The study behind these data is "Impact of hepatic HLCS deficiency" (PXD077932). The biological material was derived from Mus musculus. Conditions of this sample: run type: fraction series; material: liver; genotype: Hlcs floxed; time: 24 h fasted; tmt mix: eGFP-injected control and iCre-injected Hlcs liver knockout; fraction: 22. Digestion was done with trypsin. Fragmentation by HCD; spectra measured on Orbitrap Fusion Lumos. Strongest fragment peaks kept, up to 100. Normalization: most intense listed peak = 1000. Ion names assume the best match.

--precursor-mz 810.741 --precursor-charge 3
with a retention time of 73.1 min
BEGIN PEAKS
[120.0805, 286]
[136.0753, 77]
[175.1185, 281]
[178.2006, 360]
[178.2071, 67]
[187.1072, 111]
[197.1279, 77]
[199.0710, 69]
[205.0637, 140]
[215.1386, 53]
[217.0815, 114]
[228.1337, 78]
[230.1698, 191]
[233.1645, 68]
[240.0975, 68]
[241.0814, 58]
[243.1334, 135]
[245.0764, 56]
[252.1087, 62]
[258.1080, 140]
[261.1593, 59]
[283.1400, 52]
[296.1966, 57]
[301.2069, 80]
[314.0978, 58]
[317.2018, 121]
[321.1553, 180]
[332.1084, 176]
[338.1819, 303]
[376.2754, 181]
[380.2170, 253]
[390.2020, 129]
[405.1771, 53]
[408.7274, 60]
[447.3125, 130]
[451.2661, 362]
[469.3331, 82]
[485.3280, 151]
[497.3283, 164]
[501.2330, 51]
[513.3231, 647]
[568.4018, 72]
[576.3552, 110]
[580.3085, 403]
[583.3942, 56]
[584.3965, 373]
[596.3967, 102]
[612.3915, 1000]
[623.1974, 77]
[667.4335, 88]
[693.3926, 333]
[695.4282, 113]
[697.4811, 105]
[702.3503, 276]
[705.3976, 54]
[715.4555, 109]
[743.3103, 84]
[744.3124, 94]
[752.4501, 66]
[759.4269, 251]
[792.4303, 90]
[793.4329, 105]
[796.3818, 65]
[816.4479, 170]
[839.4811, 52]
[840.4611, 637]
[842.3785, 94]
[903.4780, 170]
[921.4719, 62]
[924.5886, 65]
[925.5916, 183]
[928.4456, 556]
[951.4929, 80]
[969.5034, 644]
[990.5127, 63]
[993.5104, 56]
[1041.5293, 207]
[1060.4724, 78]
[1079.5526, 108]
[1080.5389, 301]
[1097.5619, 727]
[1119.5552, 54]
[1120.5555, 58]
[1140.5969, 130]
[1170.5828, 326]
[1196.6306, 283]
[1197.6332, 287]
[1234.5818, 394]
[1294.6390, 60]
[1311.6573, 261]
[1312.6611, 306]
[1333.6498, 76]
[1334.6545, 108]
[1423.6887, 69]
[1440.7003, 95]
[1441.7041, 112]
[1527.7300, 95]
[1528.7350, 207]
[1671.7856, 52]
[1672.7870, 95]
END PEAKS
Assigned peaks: 175.12 y1 +R, 338.18 y2 +Y, 451.27 y3 +I, 580.31 y4 +E, 693.39 y5 +L, 840.46 y6 +F, 969.50 y7 +E, 1097.56 y8 +Q, 1196.63 y9 +V, 1311.66 y10 +D, 1440.70 y11 +E, 1527.73 y12 +S, 1671.79 y14 +GS, 301.21 b1 +[TMT6plex]-A, 513.32 b3 +P[Oxidation]V, 612.39 b4 +V, 759.43 b5 +M[Oxidation], 816.45 b6 +G, 903.48 b7 +S, 990.51 b8 +S, 1119.56 b9 +E, 1234.58 b10 +D, 1333.65 b11 +V, 321.16 y2-NH3, 951.49 y7-H2O, 1079.55 y8-H2O, 1080.54 y8-NH3, 1294.64 y10-NH3, 695.43 b5-CH4SO, 752.45 b6-CH4SO, 839.48 b7-CH4SO, 1170.58 b10-CH4SO, 485.33 a3, 584.40 a4, 199.07 int. SE-H2O, 205.06 int. M[Oxidation]G, 215.14 int. LE-CO, 217.08 int. SE, 228.13 int. VQ, 233.16 int. FL-CO, 240.10 int. QE-H2O, 243.13 int. LE, 245.08 int. ED, 258.11 int. QE, 261.16 int. FL, 314.10 int. SED-H2O, 332.11 int. SED, 390.20 int. EFL, 405.18 int. QEF, 120.08 imm F, 136.08 imm Y, 230.17 intact tag, 1120.56 b9 M+1, 1197.63 y9 M+1, 1312.66 y10 M+1, 1334.65 b11 M+1, 1441.70 y11 M+1, 1672.79 y14 M+1
Call: [TMT6plex]-AP[Oxidation]VVM[Oxidation]GSSEDVQEFLEIYR (0.70)